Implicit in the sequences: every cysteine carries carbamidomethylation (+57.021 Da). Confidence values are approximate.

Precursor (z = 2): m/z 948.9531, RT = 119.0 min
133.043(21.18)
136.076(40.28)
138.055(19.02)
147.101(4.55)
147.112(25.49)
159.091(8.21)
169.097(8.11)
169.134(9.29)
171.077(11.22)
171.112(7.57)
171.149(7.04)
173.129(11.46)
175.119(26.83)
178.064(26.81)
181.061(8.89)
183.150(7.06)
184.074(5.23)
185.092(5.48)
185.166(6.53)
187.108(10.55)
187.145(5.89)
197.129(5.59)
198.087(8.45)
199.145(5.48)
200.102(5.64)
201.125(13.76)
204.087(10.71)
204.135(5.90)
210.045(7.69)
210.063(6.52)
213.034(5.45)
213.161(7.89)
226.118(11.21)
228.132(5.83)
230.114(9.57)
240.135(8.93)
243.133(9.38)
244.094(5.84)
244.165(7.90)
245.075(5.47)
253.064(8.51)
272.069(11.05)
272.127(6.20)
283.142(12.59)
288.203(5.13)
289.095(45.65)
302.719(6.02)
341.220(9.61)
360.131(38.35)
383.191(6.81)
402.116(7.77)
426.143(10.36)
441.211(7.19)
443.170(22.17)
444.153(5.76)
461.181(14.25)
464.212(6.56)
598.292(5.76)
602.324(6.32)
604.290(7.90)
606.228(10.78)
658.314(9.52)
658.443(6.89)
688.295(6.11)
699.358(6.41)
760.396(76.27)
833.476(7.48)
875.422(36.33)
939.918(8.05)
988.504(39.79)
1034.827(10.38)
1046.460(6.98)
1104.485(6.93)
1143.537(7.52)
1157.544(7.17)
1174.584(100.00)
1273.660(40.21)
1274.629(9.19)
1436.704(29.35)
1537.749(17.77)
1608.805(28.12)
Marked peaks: y10 at 1174.584; y7 at 760.396; b2 at 289.095; Y immonium at 136.076; y11 at 1273.660; y9 at 988.504; b3 at 360.131; y8 at 875.422; y12 at 1436.704; y14 at 1608.805; y1 at 175.119; b4-H2O at 443.170; a1 at 133.043; y13 at 1537.749; b4 at 461.181; b2-NH3 at 272.069; b5-H2O at 606.228; W immonium at 159.091; y10-NH3 at 1157.544; internal QATY at 464.212; y5 at 602.324; b4-NH3 at 444.153; internal QA at 200.102; y2 at 288.203
Possible sequences:
  CQATYVWIDGTGEQLR	secure
Mass error: +4.2 ppm
Cleavages seen: 11 of 15
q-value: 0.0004
Protein match: glutamine synthetase (gln-5, Q9XVU2)
Location: 30-45
Species: Caenorhabditis elegans
Measured neutral mass: 1895.892 Da

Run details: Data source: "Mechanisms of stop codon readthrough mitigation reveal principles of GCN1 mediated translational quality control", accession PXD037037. The study's record names Caenorhabditis elegans and Homo sapiens. The protein sample was treated with trypsin for digestion. Acquired on Q Exactive HF with HCD.